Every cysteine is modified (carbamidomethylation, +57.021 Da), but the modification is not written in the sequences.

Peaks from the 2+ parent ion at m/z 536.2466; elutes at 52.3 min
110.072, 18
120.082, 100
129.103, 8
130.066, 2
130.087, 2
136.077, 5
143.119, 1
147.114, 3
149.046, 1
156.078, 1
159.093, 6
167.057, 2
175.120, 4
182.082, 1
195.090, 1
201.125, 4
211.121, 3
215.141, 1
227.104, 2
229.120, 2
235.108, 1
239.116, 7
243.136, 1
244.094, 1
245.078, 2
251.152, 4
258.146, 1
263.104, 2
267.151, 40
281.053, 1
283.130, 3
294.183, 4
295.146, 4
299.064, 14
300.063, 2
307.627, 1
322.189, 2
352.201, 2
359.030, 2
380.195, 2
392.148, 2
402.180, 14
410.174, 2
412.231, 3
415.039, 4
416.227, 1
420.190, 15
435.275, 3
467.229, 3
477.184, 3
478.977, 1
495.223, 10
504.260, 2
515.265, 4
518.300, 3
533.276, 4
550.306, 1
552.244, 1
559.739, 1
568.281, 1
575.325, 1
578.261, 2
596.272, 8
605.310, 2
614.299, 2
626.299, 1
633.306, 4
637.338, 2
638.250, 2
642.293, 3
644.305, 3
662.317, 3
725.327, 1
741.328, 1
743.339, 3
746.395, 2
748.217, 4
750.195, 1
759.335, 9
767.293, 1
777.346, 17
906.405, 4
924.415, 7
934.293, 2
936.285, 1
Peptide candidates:
* FFDEIHTY [99%]
Error: +7.2 ppm; Bonds covered: 7 of 7; Protein: F-box only protein 42 (FBXO42, Q6P3S6); Protein positions: 206-213; Taxon: Homo sapiens
Peak identities:
* 182.082 = y1
* 283.130 = y2
* 420.190 = y3
* 533.276 = y4
* 662.317 = y5
* 777.346 = y6
* 924.415 = y7
* 295.146 = b2
* 410.174 = b3
* 402.180 = y3-H2O
* 515.265 = y4-H2O
* 644.305 = y5-H2O
* 759.335 = y6-H2O
* 906.405 = y7-H2O
* 267.151 = a2
* 211.121 = internal-HT-CO
* 215.141 = internal-EI-CO
* 235.108 = internal-FD-CO
* 239.116 = internal-HT
* 243.136 = internal-EI
* 245.078 = internal-DE
* 251.152 = internal-IH
* 263.104 = internal-FD
* 352.201 = internal-IHT
* 380.195 = internal-EIH
* 392.148 = internal-FDE
* 495.223 = internal-DEIH
* 110.072 = imm. H
* 120.082 = imm. F
* 136.077 = imm. Y

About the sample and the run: Derived from Homo sapiens. How were the ions fragmented? By HCD.